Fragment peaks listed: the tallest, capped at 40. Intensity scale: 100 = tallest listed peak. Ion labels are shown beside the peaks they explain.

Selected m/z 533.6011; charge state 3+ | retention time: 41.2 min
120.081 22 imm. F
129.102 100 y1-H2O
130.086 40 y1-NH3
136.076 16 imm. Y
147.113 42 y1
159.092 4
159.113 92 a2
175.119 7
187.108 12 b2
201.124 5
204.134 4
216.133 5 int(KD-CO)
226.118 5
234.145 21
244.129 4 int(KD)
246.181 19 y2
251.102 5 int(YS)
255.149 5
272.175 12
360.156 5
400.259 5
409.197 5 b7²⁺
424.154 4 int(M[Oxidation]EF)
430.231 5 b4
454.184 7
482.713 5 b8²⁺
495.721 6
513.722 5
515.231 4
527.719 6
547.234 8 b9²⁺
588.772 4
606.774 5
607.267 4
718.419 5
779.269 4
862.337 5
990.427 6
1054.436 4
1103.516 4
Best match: SVKDYSHM[Oxidation]EFIVK
P(correct): 99%
Lower-ranked matches: n/a
PTMs: oxidation on M8
Elemental formula: C72H111N17O22S
Calculated monoisotopic mass: 1597.7810 Da
Cleavages seen: 7 of 12
Order not fixed by the main ion series: S1-V2, K3-D4, Y5-H7, F10-I11

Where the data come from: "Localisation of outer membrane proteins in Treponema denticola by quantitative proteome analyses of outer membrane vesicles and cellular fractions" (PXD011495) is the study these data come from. Material from Treponema denticola ATCC 35405 was analysed. Sample conditions: strain: ATCC 35405. Proteins were subjected to digestion with trypsin. Mass spectrometer used: Q Exactive.